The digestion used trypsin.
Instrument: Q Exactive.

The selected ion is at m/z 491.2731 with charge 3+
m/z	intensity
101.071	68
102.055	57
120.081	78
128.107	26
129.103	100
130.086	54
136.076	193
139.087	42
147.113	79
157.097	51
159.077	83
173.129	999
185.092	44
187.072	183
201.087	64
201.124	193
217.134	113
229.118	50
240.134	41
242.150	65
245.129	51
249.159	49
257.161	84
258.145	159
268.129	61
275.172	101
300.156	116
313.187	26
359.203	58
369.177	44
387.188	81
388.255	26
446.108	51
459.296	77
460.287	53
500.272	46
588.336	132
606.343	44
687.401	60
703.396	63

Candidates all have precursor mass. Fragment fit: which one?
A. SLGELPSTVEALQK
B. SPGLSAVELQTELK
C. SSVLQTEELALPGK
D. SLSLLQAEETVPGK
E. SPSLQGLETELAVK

SLGELPSTVEALQK, choice A. b and y ions matched to peaks: 10 for A, 2 for B, 1 for C, 2 for D and 2 for E.

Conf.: secure
What each peak is:
101.071  Q immonium
102.055  E immonium
129.103  y1-H2O
130.086  y1-NH3
147.113  y1
157.097  int PS-CO
159.077  int GE-CO
173.129  a2
185.092  int PS
187.072  int GE
201.087  int EA
201.124  b2
229.118  int VE
240.134  b3-H2O
242.150  int LQ
257.161  y2-H2O
258.145  b3
275.172  y2
300.156  int LGE
313.187  int ALQ
369.177  b4-H2O
387.188  b4
388.255  y3
459.296  y4
500.272  b5
588.336  y5
687.401  y6